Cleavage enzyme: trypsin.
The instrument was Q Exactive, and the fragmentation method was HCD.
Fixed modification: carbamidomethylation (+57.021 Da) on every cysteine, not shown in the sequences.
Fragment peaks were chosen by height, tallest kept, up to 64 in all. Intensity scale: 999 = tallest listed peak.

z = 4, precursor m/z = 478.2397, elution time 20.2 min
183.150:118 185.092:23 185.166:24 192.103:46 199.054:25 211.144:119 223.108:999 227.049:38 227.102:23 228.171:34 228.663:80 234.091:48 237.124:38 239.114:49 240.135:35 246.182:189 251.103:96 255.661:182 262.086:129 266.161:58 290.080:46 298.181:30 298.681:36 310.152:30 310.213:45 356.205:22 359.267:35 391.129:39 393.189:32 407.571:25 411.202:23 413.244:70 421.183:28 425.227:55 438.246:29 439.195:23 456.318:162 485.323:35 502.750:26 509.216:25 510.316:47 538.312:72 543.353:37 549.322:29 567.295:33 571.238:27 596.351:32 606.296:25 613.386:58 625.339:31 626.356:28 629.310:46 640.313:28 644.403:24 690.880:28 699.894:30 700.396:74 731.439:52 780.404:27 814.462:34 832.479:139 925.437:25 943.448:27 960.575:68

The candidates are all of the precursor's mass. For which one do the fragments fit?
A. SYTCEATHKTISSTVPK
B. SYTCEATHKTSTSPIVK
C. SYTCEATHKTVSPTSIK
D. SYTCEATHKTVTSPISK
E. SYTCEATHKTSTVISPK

Option B. b and y ions matched: 7 for A, 12 for B, 6 for C, 7 for D and 8 for E.

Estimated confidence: 99%
What each peak is:
246.18  y2
359.27  y3
456.32  y4
228.66  y4 2+
543.35  y5
644.40  y6
731.44  y7
832.48  y8
960.58  y9
549.32  y10 2+
699.89  y13 2+
251.10  b2
228.17  y2-H2O
814.46  y8-H2O
626.36  y12-H2O 2+
690.88  y13-H2O 2+
223.11  a2
183.15  internal PI-CO
185.09  internal SP
211.14  internal PI
234.09  internal TC-CO
239.11  internal TH
262.09  internal TC
266.16  internal HK
290.08  internal CE
310.15  internal ATH
310.21  internal PIV
391.13  internal TCE
438.25  internal ATHK
439.20  internal EATH